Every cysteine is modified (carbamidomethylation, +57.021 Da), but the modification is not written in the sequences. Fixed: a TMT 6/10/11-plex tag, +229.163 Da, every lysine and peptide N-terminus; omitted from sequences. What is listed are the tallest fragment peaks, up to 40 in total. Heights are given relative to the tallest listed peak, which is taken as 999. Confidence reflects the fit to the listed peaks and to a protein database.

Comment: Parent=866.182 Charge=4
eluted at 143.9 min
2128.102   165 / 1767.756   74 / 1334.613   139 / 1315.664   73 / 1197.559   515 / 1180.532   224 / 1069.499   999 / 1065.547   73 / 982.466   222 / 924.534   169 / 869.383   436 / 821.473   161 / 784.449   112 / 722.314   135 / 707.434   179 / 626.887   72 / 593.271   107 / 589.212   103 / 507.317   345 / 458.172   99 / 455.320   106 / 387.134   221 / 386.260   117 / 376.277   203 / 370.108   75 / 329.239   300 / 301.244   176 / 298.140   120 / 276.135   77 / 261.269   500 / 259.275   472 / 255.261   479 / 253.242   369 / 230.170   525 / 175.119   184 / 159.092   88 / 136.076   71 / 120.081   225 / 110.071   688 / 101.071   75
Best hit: VPKPGTVDWEQSTEDHQSIFEATMDR
Match probability: 90%
Elemental formula: C145[13C]8H235N37[15N]2O50S | Share of listed intensity explained: 58% | Bonds covered: 11 of 25 | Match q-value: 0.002 | Organism: Mytilus galloprovincialis | Precursor neutral mass: 3460.699 Da
Assignments: 175.119 -> y1; 593.271 -> y5; 722.314 -> y6; 869.383 -> y7; 982.466 -> y8; 1069.499 -> y9; 1197.559 -> y10; 1334.613 -> y11; 329.239 -> b1; 626.887 -> b8(2+); 784.449 -> b10(2+); 2128.102 -> b15; 1180.532 -> y10-17; 301.244 -> a1; 455.320 -> internal PK; 101.071 -> imm Q; 110.071 -> imm H; 120.081 -> imm F; 159.092 -> imm W; 230.170 -> whole tag

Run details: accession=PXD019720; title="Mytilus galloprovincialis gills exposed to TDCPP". organism=Mytilus galloprovincialis. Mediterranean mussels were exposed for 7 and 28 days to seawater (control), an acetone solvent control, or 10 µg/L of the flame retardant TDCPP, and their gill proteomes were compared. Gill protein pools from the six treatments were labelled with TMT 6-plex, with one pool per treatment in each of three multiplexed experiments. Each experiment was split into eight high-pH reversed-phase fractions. The sample: run type: fraction series; material: gills; mixed conditions: control, solvent control (acetone) and TDCPP 10 µg/L at 7 and 28 days; extract: high pH reversed-phase peptide fraction; fraction: fraction 6. Proteolytic enzyme: trypsin. Data acquired on LTQ Orbitrap Elite.